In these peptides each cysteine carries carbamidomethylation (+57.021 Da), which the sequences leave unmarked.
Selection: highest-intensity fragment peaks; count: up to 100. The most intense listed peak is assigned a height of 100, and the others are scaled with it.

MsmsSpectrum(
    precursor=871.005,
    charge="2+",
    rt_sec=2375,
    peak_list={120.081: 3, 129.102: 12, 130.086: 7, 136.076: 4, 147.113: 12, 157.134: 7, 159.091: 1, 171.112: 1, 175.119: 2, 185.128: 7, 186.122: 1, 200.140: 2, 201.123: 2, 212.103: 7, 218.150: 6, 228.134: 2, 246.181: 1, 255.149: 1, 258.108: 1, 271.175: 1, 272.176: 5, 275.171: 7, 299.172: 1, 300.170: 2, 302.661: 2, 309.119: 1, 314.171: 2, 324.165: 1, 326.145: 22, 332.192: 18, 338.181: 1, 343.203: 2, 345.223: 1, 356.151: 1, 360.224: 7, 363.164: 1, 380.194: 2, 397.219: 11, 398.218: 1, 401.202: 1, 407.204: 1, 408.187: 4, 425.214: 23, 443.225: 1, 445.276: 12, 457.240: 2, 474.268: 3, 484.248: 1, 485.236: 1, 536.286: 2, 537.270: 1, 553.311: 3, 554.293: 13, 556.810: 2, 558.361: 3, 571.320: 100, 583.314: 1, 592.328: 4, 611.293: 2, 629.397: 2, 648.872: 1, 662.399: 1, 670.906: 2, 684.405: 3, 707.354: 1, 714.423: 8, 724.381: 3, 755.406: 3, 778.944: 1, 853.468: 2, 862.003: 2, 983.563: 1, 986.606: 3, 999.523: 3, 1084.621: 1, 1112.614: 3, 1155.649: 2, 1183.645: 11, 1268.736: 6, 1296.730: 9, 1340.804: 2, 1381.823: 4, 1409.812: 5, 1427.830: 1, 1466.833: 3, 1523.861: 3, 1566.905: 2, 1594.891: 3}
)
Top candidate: ALESPTRPFLAILGGAK
P(correct): 0.99
Other possibilities: n/a
Modified residues: none; Molecular formula: C80H133N21O22; Cleavages seen: 12 of 16; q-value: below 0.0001; Observed mass: 1739.995 Da; Residues the ladder does not order: A1-L2, P5-R7, P8-F9
Peak assignments: 332.192 is y4 | 129.102 is y1-H2O | 147.113 is y1 | 445.276 is y5 | 1183.645 is b11 | 1296.730 is b12 | 714.423 is y14^2 | 157.134 is a2 | 185.128 is b2 | 130.086 is y1-NH3 | 275.171 is y3 | 218.150 is y2 | 1268.736 is a12 | 1409.812 is b13 | 592.328 is b11^2 | 1381.823 is a13 | 986.606 is y10 | 1466.833 is b14 | 1112.614 is b10 | 1594.891 is b16 | 1523.861 is b15 | 755.406 is b7 | 558.361 is y6 | 120.081 is Imm-F | 999.523 is b9 | 1566.905 is a16 | 1340.804 is y13 | 201.123 is y2-NH3 | 629.397 is y7 | 228.134 is internal LGG | 1155.649 is a11 | 200.140 is y2-H2O | 670.906 is y13^2 | 314.171 is b3 | 556.810 is b10^2 | 862.003 is p-H2O^2 | 401.202 is b4 | 778.944 is y15^2 | 1084.621 is a10 | 299.172 is internal LGGA | 648.872 is b12^2 | 662.399 is y13-NH3^2 | 1427.830 is y14

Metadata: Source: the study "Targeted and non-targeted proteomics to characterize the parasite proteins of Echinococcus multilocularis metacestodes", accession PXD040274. The sample comes from Echinococcus multilocularis. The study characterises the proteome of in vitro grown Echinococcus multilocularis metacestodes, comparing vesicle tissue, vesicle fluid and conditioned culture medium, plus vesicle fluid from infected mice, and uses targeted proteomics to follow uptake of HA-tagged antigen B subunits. Experimental condition: material: metacestode vesicle tissue; method: nanoLC C18, Q Exactive, data-dependent label-free. Peptides were generated by digestion with trypsin. The method of fragmentation was HCD.